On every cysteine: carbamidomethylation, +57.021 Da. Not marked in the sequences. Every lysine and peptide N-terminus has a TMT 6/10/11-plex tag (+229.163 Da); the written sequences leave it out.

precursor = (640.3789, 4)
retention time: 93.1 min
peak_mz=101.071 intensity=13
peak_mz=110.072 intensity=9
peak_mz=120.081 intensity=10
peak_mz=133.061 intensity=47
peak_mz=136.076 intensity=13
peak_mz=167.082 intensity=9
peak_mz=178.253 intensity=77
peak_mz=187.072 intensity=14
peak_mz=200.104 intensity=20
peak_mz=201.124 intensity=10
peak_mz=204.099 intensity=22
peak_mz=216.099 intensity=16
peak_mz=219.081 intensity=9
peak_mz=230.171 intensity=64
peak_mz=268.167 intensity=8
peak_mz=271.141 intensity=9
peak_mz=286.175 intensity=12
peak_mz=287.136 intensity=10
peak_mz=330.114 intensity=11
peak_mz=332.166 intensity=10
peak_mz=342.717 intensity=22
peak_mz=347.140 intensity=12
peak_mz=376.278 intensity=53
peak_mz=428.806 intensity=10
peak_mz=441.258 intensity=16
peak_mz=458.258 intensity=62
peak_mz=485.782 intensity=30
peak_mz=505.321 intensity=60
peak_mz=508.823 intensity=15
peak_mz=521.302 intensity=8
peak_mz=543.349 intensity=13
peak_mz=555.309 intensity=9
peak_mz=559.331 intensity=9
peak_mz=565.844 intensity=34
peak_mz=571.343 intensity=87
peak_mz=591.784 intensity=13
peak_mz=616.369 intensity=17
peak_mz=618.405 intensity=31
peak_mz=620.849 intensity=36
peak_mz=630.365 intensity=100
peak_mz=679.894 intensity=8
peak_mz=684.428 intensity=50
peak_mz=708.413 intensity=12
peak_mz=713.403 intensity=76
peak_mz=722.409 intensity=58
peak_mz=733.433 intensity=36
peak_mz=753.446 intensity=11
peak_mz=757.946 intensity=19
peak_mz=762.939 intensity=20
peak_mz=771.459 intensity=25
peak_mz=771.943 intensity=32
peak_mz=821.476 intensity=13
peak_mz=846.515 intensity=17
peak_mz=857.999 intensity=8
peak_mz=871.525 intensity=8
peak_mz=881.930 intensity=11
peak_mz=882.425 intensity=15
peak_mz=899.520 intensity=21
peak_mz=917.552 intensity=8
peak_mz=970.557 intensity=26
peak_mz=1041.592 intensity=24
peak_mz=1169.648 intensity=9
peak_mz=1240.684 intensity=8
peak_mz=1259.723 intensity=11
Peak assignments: 376.278 y(1) +K; 505.321 y(2) +E; 618.405 y(3) +I; 733.433 y(4) +D; 846.515 y(5) +I; 917.552 y(6) +A; 428.806 b(4)++; 508.823 b(5)++ +C; 565.844 b(6)++ +N; 1259.723 b(7) +E; 630.365 b(7)++; 722.409 b(9)++ +PS; 771.943 b(10)++ +V; 821.476 b(11)++ +V; 713.403 b(9)-H2O++; 762.939 b(10)-H2O++; 268.167 int SVV-H2O; 286.175 int SVV; 230.171 whole tag
Assignment: KGIVCNEPSVVAIDIEK [99%]
Modified residues: only the fixed ones
Share of listed intensity explained: 42%
Cleavages seen: 12 of 16
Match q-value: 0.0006
Organism: Desulfitobacterium hafniense
Order not fixed by the main ion series: K1-V4, P8-S9

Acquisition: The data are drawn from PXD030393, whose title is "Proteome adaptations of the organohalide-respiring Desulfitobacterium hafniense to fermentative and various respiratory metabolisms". Species sampled: Desulfitobacterium hafniense DCB-2. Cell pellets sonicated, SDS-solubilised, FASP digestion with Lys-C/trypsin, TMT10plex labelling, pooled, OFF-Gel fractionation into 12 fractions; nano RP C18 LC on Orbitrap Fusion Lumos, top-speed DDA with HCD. Sample details: strain: DCB-2; material: cells; extract: OFF-Gel peptide fraction; fraction: 03. The protease used was trypsin. Instrument: Orbitrap Fusion Lumos, HCD.